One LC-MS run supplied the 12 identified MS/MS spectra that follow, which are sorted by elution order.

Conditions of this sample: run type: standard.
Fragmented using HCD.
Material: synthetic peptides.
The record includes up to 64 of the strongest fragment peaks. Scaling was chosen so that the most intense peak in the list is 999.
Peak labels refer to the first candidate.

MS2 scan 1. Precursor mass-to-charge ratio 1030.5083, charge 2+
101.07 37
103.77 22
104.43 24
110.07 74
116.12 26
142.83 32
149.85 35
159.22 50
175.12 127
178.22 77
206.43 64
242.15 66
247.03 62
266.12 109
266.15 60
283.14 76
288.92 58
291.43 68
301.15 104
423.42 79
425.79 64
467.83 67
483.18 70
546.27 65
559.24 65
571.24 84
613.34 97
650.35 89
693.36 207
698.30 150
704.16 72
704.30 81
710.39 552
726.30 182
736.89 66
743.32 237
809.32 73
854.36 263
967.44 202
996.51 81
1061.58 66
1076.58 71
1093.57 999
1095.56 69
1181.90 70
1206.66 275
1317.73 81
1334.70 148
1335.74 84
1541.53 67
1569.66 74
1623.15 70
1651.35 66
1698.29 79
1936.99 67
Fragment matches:
y11: 1093.57
y7: 710.39
y12: 1206.66
b8: 854.36
y7-NH3: 693.36
b9: 967.44
b7: 726.30
a7: 698.30
y13: 1334.70
y1: 175.12
internal HQ: 266.12
b3: 301.15
y6: 613.34
y10: 996.51
b3-H2O: 283.14
imm. H: 110.07
internal C[Carbamidomethyl]GHQ: 483.18
internal PPA: 266.15
imm. Q: 101.07
Possible identities:
* ATQAC[Carbamidomethyl]GHQLPASQPPAAQAR, good
Chemical formula: C85H138N30O28S; Calculated monoisotopic mass: 2059.0018 Da; Precursor error: +0.1 ppm; Bond coverage: 8 of 19; Stretches of unproven order: A1-Q3, A4-H7, A11-Q13, P15-A19

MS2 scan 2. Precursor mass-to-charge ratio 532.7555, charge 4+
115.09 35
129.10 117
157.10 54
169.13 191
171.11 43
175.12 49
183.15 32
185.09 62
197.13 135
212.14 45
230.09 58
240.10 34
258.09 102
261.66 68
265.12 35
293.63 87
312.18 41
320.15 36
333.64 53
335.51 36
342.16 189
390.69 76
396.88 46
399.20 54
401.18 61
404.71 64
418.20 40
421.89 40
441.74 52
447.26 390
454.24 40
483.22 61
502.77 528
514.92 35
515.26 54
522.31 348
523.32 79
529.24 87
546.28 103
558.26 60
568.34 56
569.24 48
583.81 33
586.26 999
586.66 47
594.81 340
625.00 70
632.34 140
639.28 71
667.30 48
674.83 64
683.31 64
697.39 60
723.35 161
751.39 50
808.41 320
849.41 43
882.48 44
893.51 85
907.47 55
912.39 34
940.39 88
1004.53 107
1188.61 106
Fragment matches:
b5: 586.26
y10++: 502.77
y4: 522.31
y12++: 594.81
y8: 808.41
internal PV-CO: 169.13
b6++: 342.16
y14++: 723.35
internal PV: 197.13
internal VG-CO: 129.10
y10: 1004.53
y12: 1188.61
y11++: 546.28
internal PC[Carbamidomethyl]: 258.09
b8: 940.39
b4: 529.24
b5++: 293.63
b7++: 390.69
y4++: 261.66
y8++: 404.71
y13++: 674.83
b6: 683.31
internal PS: 185.09
internal PVGGGD: 483.22
b3: 401.18
a5: 558.26
internal PC[Carbamidomethyl]-CO: 230.09
y9: 907.47
y15+++ isotope: 515.26
internal VG: 157.10
b6-NH3++: 333.64
y7: 751.39
y1: 175.12
b5-NH3: 569.24
y12+++: 396.88
y2: 312.18
y9++: 454.24
y10+++: 335.51
b4++: 265.12
y15+++: 514.92
a8: 912.39
Possible identities:
* REDQGPPC[Carbamidomethyl]PSPVGGGDPLHR, firm
Chemical formula: C88H138N30O30S; Calculated monoisotopic mass: 2126.9916 Da; Precursor error: +0.6 ppm; Bond coverage: 14 of 19; Stretches of unproven order: R1-D3, G14-D16, P17-L18

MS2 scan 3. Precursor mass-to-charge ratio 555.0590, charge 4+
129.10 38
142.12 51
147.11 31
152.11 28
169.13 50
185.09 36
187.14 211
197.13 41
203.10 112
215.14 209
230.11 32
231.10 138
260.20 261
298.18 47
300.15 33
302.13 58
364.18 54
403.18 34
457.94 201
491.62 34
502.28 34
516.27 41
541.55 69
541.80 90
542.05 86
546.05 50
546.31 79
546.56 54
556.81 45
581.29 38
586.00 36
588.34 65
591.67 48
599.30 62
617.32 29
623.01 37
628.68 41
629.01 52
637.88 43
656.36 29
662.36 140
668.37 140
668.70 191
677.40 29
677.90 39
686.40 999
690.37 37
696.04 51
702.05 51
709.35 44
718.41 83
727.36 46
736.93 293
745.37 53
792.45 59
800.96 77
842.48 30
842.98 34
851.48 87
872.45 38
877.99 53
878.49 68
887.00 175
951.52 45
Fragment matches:
y12++: 686.40
y13++: 736.93
y2: 260.20
a2: 187.14
b2: 215.14
y12+++: 457.94
y18+++ isotope: 668.70
y16++: 887.00
y18+++: 668.37
internal TE: 231.10
internal TT: 203.10
y15++: 851.48
y6: 718.41
y14++: 800.96
y16-NH3++: 878.49
y10++: 588.34
b6-H2O: 599.30
y14-NH3++: 792.45
internal TEA: 302.13
b7: 745.37
y16-H2O++: 877.99
y19+++: 702.05
y16+++: 591.67
b3-H2O: 298.18
b7-H2O: 727.36
y17++: 951.52
y11++: 637.88
b5: 516.27
b2-H2O: 197.13
y12-NH3++: 677.90
y1-H2O: 129.10
internal TT-H2O: 185.09
y15-H2O++ isotope: 842.98
internal TTEA: 403.18
y13+++: 491.62
internal TQ: 230.11
y1: 147.11
y15-H2O++: 842.48
y12-H2O++: 677.40
b6: 617.32
Possible identities:
* LTTEATQTPVSNKKPVFDLK, firm
Chemical formula: C99H165N25O32; Calculated monoisotopic mass: 2216.2052 Da; Precursor error: +0.7 ppm; Bond coverage: 13 of 19; Stretches of unproven order: S11-K14, P15-D18

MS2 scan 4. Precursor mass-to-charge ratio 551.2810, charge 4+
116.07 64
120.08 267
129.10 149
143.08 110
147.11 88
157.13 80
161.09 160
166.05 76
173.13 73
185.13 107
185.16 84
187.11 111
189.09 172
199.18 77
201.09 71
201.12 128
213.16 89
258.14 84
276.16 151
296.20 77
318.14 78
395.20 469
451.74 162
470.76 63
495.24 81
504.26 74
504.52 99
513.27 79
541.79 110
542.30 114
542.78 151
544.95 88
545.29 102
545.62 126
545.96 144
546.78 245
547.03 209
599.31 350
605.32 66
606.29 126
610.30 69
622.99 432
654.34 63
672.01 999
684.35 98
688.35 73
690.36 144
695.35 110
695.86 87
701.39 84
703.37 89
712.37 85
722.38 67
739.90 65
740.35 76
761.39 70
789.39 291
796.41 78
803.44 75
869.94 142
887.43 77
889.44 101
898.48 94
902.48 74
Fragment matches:
y18+++: 672.01
y17+++: 622.99
y16+++: 599.31
imm. F: 120.08
precursor-H2O++++: 546.78
precursor-NH3++++: 547.03
b2: 189.09
a2: 161.09
y2: 276.16
y1-H2O: 129.10
y6: 690.36
y15++: 869.94
internal SI: 201.12
internal SV: 187.11
y16-H2O++: 889.44
y18++++ isotope: 504.52
y16++: 898.48
y1: 147.11
y2-H2O: 258.14
b3-H2O: 318.14
y7: 803.44
y18++++: 504.26
internal SI-CO: 173.13
y8++: 470.76
Possible identities:
* STFAGSPERESIHILSVDEK, good
Chemical formula: C95H152N26O34; Calculated monoisotopic mass: 2201.0964 Da; Precursor error: -0.7 ppm; Bond coverage: 9 of 19; Stretches of unproven order: S1-T2, S6-I12, L15-D18

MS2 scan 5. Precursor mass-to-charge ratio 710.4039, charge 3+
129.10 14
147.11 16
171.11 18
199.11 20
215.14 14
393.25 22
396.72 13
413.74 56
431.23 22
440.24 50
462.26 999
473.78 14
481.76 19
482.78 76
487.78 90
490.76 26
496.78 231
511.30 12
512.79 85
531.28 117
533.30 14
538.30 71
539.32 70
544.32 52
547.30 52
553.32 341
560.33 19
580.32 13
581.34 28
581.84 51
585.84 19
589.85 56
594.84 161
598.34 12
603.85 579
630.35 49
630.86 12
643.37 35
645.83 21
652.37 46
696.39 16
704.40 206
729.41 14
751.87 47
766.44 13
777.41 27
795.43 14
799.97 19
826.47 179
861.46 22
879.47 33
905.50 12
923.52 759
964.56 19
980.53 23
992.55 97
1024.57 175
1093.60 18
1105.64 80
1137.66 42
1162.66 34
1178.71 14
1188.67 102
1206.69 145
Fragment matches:
y9++: 462.26
y9: 923.52
b11++: 603.85
b10++: 553.32
b9++: 496.78
precursor-H2O+++: 704.40
y8: 826.47
y10: 1024.57
b11-H2O++: 594.84
b11: 1206.69
y5: 531.28
b11-H2O: 1188.67
b9: 992.55
b9-H2O++: 487.78
y10++: 512.79
b10: 1105.64
y8++: 413.74
b10-H2O++: 544.32
b8++: 440.24
y6: 630.35
b12++: 652.37
y11: 1137.66
b12-H2O++: 643.37
b8: 879.47
b8-H2O++: 431.23
b8-H2O: 861.46
internal PPVV: 393.25
internal TP: 199.11
a9: 964.56
y11-H2O++: 560.33
b15++: 799.97
internal TP-CO: 171.11
y1: 147.11
y1-H2O: 129.10
y7: 729.41
internal LT: 215.14
b7++: 396.72
y15++: 766.44
b5-H2O: 580.32
y9-H2O: 905.50
b4: 511.30
b5: 598.34
Possible identities:
* KRPESPPSILTPPVVPTADK, firm
Chemical formula: C96H161N25O29; Calculated monoisotopic mass: 2128.1892 Da; Precursor error: +0.3 ppm; Bond coverage: 12 of 19; Stretches of unproven order: K1-E4, P16-D19

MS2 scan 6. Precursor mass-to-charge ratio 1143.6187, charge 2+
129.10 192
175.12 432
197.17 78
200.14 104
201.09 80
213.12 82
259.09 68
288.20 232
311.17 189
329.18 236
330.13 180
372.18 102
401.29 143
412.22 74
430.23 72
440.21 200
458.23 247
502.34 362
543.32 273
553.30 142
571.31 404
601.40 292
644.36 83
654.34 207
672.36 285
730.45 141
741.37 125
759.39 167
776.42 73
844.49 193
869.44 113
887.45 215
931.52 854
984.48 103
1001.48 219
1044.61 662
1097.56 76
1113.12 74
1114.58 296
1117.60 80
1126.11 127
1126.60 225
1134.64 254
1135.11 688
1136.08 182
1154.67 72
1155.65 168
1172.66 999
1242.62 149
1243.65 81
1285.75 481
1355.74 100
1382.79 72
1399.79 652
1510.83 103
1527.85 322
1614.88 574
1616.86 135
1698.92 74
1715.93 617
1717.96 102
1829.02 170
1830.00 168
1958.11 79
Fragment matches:
y10: 1172.66
y8: 931.52
precursor-NH3++: 1135.11
y9: 1044.61
y12: 1399.79
y15: 1715.93
y14: 1614.88
y11: 1285.75
y1: 175.12
b5: 571.31
y4: 502.34
y13: 1527.85
b10: 1114.58
y5: 601.40
b6: 672.36
a5: 543.32
b4: 458.23
b3: 329.18
y2: 288.20
b9: 1001.48
b8: 887.45
b6-H2O: 654.34
b4-H2O: 440.21
y7: 844.49
b3-H2O: 311.17
internal AEE: 330.13
y16: 1829.02
y10-NH3: 1155.65
b7: 759.39
b11: 1242.62
y3: 401.29
b5-H2O: 553.30
y6: 730.45
b8-H2O: 869.44
b2: 200.14
y13-NH3: 1510.83
internal EEL: 372.18
a6: 644.36
internal AE: 201.09
y15-NH3: 1698.92
y10-H2O: 1154.67
a4: 430.23
internal EE: 259.09
Possible identities:
* KAEELTSQNIQLSNEVTLLR, firm
Chemical formula: C97H168N28O35; Calculated monoisotopic mass: 2285.2227 Da; Precursor error: +0.1 ppm; Bond coverage: 18 of 19; Stretches of unproven order: K1-A2

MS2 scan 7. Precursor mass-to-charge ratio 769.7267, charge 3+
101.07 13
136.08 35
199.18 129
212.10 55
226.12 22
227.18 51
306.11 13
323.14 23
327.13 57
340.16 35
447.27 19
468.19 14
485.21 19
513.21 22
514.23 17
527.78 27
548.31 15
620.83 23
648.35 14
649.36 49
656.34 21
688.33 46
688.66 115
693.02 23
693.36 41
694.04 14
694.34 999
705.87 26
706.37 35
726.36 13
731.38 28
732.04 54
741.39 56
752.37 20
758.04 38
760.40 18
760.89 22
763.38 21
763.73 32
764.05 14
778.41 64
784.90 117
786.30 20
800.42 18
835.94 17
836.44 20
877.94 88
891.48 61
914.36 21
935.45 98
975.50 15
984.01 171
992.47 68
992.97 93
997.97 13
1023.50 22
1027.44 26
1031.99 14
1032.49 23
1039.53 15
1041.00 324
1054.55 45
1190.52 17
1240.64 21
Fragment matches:
y18+++: 694.34
y18++: 1041.00
a2: 199.18
y14++: 784.90
y16++: 935.45
y17++ isotope: 992.97
y15++: 877.94
y17++: 992.47
y7: 778.41
y8: 891.48
internal PND: 327.13
y13++: 741.39
b2: 227.18
y6: 649.36
y9: 1054.55
y12++ isotope: 706.37
imm. Y: 136.08
precursor-H2O+++: 763.73
y9++: 527.78
y12++: 705.87
y18-NH3++: 1032.49
internal PNDW: 513.21
y4: 447.27
y7-H2O: 760.40
y5: 548.31
precursor-NH3+++: 764.05
y18-H2O++: 1031.99
y11++: 648.35
imm. Q: 101.07
Possible identities:
* LLPNDWSADQLYLETTGKSR, firm
Chemical formula: C102H159N27O34; Calculated monoisotopic mass: 2306.1543 Da; Precursor error: +1.7 ppm; Bond coverage: 14 of 19; Stretches of unproven order: Q10-L11, G17-R20

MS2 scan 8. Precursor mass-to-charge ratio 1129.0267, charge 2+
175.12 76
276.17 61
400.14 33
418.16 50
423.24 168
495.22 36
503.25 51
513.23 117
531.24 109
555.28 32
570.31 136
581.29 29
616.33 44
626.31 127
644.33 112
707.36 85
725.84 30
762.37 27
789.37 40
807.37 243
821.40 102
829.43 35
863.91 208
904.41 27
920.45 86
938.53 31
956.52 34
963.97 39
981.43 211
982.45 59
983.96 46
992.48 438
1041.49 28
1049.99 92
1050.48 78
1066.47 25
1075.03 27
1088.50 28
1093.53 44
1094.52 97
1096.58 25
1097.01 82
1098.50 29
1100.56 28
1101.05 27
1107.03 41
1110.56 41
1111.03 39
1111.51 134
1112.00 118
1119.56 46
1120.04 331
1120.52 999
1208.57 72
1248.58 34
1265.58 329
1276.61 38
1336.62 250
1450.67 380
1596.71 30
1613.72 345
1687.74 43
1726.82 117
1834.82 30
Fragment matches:
precursor-NH3++: 1120.52
b10: 992.48
y12: 1450.67
y13: 1613.72
y10: 1265.58
y11: 1336.62
y7: 981.43
y14++: 863.91
y3: 423.24
y4: 570.31
b7-H2O: 626.31
y14: 1726.82
b6-H2O: 513.23
b7: 644.33
b6: 531.24
y6: 821.40
y8: 1094.52
y18++: 1049.99
y15++: 920.45
y5: 707.36
y1: 175.12
y9: 1208.57
y2: 276.17
b18-H2O++: 982.45
a6: 503.25
b5: 418.16
y17-NH3++: 983.96
a7: 616.33
b16: 1687.74
b8-H2O: 789.37
y16++: 963.97
b13: 1276.61
b5-H2O: 400.14
y12++: 725.84
y13-NH3: 1596.71
b17: 1834.82
y18-NH3++: 1041.49
b9-NH3: 904.41
Possible identities:
* ASDGSLLYNAGNIC[Carbamidomethyl]NHFFTR, firm
Chemical formula: C98H145N29O31S; Calculated monoisotopic mass: 2256.0382 Da; Precursor error: +0.3 ppm; Bond coverage: 17 of 19; Stretches of unproven order: A1-S2, D3-G4

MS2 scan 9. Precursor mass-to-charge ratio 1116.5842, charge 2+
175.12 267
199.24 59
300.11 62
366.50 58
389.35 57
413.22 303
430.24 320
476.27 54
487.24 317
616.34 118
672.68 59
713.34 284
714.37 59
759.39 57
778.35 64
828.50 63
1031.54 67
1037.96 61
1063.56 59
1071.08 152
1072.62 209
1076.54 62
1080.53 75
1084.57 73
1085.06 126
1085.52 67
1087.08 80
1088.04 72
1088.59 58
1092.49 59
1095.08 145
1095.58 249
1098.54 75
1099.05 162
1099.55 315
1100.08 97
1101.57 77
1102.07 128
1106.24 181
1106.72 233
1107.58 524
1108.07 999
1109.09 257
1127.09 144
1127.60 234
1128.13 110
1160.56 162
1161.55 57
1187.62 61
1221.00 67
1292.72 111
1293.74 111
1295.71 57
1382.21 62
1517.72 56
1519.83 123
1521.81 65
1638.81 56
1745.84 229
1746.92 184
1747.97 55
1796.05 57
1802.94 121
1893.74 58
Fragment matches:
precursor-NH3++: 1108.07
precursor-H2O++: 1107.58
y4: 430.24
b4: 487.24
y4-NH3: 413.22
b6: 713.34
y1: 175.12
y10: 1072.62
b10: 1160.56
y14: 1519.83
b16: 1802.94
y6: 616.34
y12 isotope: 1293.74
y12: 1292.72
y18++: 1031.54
y8: 828.50
b13++: 759.39
Possible identities:
* GLC[Carbamidomethyl]RPENIGYPFLVSVPASR, firm
Chemical formula: C100H158N28O28S; Calculated monoisotopic mass: 2231.1521 Da; Precursor error: +0.8 ppm; Bond coverage: 10 of 19; Stretches of unproven order: G1-L2, C3-R4, P5-E6, N7-I8, G9-Y10, P11-F12, S15-V16, P17-S19

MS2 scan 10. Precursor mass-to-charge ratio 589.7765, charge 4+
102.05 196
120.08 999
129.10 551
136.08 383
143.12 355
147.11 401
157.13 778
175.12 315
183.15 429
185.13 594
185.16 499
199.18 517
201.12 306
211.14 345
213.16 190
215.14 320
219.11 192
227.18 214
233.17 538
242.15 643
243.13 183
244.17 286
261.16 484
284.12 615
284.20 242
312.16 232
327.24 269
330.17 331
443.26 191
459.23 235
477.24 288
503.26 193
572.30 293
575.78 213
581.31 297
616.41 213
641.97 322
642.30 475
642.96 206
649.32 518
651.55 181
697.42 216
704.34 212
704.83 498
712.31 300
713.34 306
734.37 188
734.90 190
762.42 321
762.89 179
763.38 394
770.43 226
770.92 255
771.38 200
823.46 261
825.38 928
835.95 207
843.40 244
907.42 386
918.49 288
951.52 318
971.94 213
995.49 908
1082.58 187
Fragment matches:
imm. F: 120.08
b3-H2O: 284.12
y10++: 649.32
y11-NH3++: 704.83
y14++: 907.42
y1: 175.12
y11++: 713.34
y9++: 575.78
y11-H2O++: 704.34
imm. E: 102.05
Possible identities:
* DSVIQEC[Carbamidomethyl]VQFLEHC[Carbamidomethyl]ELHGR, good
Chemical formula: C99H154N30O33S2; Calculated monoisotopic mass: 2355.0736 Da; Precursor error: +1.4 ppm; Bond coverage: 5 of 18; Stretches of unproven order: D1-Q5, E6-V8, L11-G18

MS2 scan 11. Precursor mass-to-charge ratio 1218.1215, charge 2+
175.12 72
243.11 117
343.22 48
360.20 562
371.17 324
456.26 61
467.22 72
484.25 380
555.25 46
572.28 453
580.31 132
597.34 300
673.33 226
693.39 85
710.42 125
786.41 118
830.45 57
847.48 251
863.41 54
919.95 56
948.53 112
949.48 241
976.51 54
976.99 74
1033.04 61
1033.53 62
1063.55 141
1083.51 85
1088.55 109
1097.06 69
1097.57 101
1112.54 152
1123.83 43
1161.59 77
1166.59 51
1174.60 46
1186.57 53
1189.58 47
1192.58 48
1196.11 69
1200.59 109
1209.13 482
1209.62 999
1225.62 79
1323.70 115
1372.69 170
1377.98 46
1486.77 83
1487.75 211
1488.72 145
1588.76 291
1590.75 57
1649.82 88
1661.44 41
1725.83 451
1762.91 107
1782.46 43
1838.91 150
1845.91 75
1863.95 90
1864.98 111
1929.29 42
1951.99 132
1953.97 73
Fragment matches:
precursor-NH3++: 1209.62
y3: 360.20
precursor-H2O++: 1209.13
y5: 572.28
y14: 1725.83
b4: 484.25
b3: 371.17
b5: 597.34
y13: 1588.76
b7: 847.48
y8: 949.48
y6: 673.33
y11: 1372.69
y9: 1112.54
y15: 1838.91
b9: 1063.55
y16: 1951.99
b5-NH3: 580.31
b6: 710.42
y7: 786.41
b2: 243.11
b11: 1323.70
b8: 948.53
y18-NH3++: 1088.55
b14: 1762.91
b15: 1863.95
b13: 1649.82
b6-NH3: 693.39
b12: 1486.77
y10: 1225.62
y1: 175.12
b4-NH3: 467.22
y18++: 1097.06
y17++: 1033.04
a4: 456.26
b7-NH3: 830.45
y15++: 919.95
y14++: 863.41
y16++: 976.51
y5-NH3: 555.25
Possible identities:
* NQQILLHTDFLYYLTPDGQR, firm
Chemical formula: C111H167N29O33; Calculated monoisotopic mass: 2434.2281 Da; Precursor error: +0.1 ppm; Bond coverage: 16 of 19; Stretches of unproven order: N1-Q2, P16-D17, G18-Q19

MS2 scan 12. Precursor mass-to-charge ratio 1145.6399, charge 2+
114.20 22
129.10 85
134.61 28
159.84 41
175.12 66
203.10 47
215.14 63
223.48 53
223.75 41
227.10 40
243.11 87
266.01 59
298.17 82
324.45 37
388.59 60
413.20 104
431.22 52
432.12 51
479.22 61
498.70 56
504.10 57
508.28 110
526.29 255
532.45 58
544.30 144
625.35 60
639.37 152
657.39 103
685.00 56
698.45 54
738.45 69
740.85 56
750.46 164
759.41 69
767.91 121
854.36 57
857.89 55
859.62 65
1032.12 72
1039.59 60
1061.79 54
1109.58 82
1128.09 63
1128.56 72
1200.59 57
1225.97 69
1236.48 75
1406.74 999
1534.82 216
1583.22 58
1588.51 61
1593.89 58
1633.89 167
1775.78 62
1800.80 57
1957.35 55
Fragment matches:
y12: 1406.74
b5-H2O: 526.29
y13: 1534.82
y14: 1633.89
y6: 750.46
b6-H2O: 639.37
b5: 544.30
y13++: 767.91
b6: 657.39
y9: 1109.58
b7-H2O: 738.45
y13-NH3++: 759.41
y1: 175.12
internal LT: 215.14
internal DLTT: 431.22
Possible identities:
* IDLTTIVKPEAPFDLSVIYR, good
Chemical formula: C107H172N24O31; Calculated monoisotopic mass: 2289.2620 Da; Precursor error: +1.4 ppm; Bond coverage: 7 of 19; Stretches of unproven order: I1-T5, P9-A11, P12-D14, L15-Y19